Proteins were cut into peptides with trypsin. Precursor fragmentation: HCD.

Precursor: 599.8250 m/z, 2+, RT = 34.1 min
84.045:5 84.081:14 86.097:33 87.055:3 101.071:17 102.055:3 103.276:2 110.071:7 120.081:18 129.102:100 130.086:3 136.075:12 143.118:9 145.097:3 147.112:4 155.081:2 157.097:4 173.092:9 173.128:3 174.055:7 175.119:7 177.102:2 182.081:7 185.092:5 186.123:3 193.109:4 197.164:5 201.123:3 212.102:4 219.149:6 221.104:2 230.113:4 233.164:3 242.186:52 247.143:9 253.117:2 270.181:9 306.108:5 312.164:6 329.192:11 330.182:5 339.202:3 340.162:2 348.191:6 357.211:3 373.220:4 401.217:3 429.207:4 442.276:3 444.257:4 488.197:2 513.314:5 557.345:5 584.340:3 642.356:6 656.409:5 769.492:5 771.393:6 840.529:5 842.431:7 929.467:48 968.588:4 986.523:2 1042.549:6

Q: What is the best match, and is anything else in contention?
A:
1. (+57.02)-VISAEEALPGR - 0.85

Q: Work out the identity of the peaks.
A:
  84.045 imm. E-H2O
  86.097 imm. L/I
  102.055 imm. E
  129.102 a1
  155.081 internal PG
  157.097 b1
  173.128 internal IS-CO
  175.119 y1
  201.123 internal IS
  242.186 a2
  270.181 b2
  312.164 y3-NH3
  329.192 y3
  339.202 b3-H2O
  357.211 b3
  442.276 y4
  513.314 y5
  642.356 y6
  771.393 y7
  842.431 y8
  929.467 y9
  1042.549 y10

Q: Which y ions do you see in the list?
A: y1, y3, y4, y5, y6, y7, y8, y9 and y10.